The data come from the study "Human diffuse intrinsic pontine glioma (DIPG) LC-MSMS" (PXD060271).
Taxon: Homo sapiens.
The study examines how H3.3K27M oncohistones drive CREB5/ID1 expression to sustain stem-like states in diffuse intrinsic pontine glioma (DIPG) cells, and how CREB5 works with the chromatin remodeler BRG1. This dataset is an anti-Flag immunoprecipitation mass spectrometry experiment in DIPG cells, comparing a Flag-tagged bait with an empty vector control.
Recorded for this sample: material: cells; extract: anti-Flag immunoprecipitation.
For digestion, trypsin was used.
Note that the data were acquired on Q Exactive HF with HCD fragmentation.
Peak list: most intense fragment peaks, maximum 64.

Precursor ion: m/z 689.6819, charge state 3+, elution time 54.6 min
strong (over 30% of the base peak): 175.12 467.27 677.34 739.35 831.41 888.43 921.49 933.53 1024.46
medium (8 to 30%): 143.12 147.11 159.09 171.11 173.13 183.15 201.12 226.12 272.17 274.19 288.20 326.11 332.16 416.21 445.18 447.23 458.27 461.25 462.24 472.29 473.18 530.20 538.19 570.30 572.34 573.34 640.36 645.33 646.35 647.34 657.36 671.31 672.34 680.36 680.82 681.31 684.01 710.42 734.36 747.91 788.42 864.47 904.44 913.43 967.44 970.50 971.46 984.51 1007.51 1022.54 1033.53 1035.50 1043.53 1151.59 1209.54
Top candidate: KLSSWDQAETPGH(cam)TPSLR [0.35]
Observed mass: 2066.024 Da
Annotation:
mz,ion
159.09,immonium W
175.12,y1
288.20,y2
461.25,y8++
472.29,y4
573.34,y5
684.01,prec-NH3+++
739.35,b13-NH3++
904.44,y16-H2O++
913.43,y16++
921.49,y8
1022.54,y9
1151.59,y10